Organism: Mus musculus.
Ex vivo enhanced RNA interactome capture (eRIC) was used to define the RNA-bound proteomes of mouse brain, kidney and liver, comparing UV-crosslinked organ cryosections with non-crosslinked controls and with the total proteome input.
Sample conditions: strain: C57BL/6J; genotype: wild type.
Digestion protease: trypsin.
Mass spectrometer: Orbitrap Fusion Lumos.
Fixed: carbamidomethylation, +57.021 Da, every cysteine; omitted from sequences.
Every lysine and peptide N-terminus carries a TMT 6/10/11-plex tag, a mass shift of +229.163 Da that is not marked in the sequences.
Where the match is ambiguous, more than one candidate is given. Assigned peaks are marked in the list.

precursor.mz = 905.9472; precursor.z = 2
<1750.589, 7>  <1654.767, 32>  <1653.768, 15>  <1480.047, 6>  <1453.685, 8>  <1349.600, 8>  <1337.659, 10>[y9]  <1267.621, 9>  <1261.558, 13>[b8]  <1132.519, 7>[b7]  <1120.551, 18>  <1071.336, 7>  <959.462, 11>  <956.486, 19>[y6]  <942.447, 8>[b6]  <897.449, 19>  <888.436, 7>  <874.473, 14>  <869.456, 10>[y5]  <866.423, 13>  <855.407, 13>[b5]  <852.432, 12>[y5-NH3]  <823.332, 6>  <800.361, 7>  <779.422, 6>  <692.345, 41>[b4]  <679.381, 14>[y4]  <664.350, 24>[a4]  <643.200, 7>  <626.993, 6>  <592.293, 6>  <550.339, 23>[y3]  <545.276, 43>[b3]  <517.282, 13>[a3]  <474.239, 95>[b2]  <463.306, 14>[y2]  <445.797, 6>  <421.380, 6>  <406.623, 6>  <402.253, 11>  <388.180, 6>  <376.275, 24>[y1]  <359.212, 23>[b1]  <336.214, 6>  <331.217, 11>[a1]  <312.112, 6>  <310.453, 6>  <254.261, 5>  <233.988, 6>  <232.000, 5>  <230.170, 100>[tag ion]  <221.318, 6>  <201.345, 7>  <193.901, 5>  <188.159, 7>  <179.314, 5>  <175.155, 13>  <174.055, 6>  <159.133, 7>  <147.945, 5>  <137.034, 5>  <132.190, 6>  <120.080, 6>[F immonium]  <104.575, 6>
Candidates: {"EDAFYSW(+3.99)ESSK": 0.90}
PTMs: oxidation to kynurenine on W7
Formula: C76[13C]8H121N15[15N]2O27
Theoretical neutral mass: 1809.8827 Da
Precursor mass error: -1.6 ppm
Intensity explained: 59%
Cleavages seen: 10 of 10